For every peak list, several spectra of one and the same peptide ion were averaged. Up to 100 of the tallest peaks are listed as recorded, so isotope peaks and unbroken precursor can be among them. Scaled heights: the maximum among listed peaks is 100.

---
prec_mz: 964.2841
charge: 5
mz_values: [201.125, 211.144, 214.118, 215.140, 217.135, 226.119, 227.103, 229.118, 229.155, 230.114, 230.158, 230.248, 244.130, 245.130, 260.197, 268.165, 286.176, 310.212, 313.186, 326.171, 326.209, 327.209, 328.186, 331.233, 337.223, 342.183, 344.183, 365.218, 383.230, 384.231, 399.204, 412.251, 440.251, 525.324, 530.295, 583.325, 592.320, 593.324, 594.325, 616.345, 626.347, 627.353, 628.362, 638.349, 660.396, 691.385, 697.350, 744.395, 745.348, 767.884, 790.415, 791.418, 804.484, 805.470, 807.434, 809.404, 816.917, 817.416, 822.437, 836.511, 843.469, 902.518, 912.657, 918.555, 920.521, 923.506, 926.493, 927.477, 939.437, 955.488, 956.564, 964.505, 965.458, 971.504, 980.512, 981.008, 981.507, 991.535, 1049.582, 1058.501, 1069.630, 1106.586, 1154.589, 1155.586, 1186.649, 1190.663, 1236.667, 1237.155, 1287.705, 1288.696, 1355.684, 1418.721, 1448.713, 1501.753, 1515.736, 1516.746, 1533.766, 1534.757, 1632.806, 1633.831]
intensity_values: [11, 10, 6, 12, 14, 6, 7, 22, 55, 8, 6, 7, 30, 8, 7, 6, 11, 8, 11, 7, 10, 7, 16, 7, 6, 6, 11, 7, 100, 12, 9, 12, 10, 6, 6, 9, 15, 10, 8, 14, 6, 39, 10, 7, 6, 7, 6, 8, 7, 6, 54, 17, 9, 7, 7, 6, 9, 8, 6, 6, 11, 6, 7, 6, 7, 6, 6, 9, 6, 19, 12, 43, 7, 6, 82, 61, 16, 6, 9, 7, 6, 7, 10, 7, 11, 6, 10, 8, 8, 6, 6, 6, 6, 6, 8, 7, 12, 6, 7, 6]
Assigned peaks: 229.118 (b2); 328.186 (b3); 1058.501 (b9); 971.504 (b17(2+)); 201.125 (a2)
ID: DLVVDMTHFIESLEAIKPYIIGNARTADQGTN[Deamidated]IQTPAQM[Oxidation]AKYH
Reliability: very low, 35%
Close rivals: DLVVDMTHFIESLEAIKPYIIGN[Deamidated]ARTADQGTNIQTPAQM[Oxidation]AKYH [very low, 25%]

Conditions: In terms of species, the sample is from Escherichia coli. Fragmented by HCD.